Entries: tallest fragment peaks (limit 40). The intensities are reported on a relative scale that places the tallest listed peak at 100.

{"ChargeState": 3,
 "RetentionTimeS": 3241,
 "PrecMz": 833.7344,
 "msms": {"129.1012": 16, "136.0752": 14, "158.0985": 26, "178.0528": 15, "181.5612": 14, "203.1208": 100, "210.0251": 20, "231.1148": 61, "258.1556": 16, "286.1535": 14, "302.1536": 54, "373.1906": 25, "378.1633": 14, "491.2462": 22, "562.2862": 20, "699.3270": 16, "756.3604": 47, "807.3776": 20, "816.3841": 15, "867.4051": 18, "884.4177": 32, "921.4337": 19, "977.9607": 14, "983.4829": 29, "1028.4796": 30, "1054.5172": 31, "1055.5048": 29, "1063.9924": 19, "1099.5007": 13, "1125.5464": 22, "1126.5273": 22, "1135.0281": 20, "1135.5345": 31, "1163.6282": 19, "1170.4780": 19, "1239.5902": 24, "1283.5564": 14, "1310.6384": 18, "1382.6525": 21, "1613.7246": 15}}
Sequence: MVAAATNNLCEAANAAVQGHASQEK
How sure: near certain
Chemical formula: C101H167N33O37S2 | Theoretical neutral mass: 2498.1642 Da | Precursor error: +6.9 ppm | Explained intensity: 74% | Cleavages seen: 15 of 24 | Taxon: Homo sapiens | Residues the ladder does not order: M1-V2, N7-L9, C10-A12, G19-H20, S22-K25
Matched peaks: {"491.25": "y4", "562.29": "y5", "756.36": "y7", "884.42": "y8", "983.48": "y9", "1054.52": "y10", "1125.55": "y11", "1239.59": "y12", "1310.64": "y13", "1613.72": "y16", "807.38": "y16²⁺", "977.96": "y19²⁺", "1028.48": "y20²⁺", "1063.99": "y21²⁺", "1099.50": "y22²⁺", "1135.03": "y23²⁺", "231.11": "b2", "302.15": "b3", "373.19": "b4", "129.10": "y1-H2O", "867.41": "y8-NH3", "1055.50": "y21-NH3²⁺", "1126.53": "y23-NH3²⁺", "203.12": "a2", "1135.53": "y23²⁺ M+1"}

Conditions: The sample material stems from Homo sapiens. The digesting enzyme was trypsin. Acquisition details: instrument Orbitrap Eclipse, fragmentation HCD.